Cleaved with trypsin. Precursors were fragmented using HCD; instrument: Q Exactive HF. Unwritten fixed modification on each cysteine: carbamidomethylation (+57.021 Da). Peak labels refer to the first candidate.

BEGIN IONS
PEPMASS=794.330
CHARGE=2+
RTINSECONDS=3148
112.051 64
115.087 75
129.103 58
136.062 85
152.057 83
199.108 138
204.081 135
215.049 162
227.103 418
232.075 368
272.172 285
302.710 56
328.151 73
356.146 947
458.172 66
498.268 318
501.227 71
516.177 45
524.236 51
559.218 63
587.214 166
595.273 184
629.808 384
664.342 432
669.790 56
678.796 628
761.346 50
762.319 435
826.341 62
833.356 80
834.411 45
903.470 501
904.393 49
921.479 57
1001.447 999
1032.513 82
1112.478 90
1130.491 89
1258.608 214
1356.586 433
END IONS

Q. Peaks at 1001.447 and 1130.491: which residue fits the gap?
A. A gap of 129.044 fits glutamate (E), residue mass 129.043.

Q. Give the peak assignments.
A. internal PE-CO = 199.108; a2+ = 204.081; internal PE = 227.103; b2+ = 232.075; y2+ = 272.172; internal PEE = 356.146; b4+ = 458.172; y4+ = 498.268; y9++ = 501.227; internal CPEE = 516.177; internal PEEPA = 524.236; a5+ = 559.218; b5+ = 587.214; internal PEEPAA = 595.273; y12-H3PO4++ = 629.808; y6-H3PO4+ = 664.342; y12-H2O++ = 669.790; y12++ = 678.796; y6+ = 762.319; b8+ = 826.341; y7+ = 833.356; y9-H3PO4+ = 903.470; y8+ = 904.393; y9+ = 1001.447; y10-H3PO4+ = 1032.513; y10-H2O+ = 1112.478; y10+ = 1130.491; y12-H3PO4+ = 1258.608; y12+ = 1356.586

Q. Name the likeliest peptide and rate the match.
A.
1) ACPEEPAAPS(ph)PEPR (almost certain, 99%)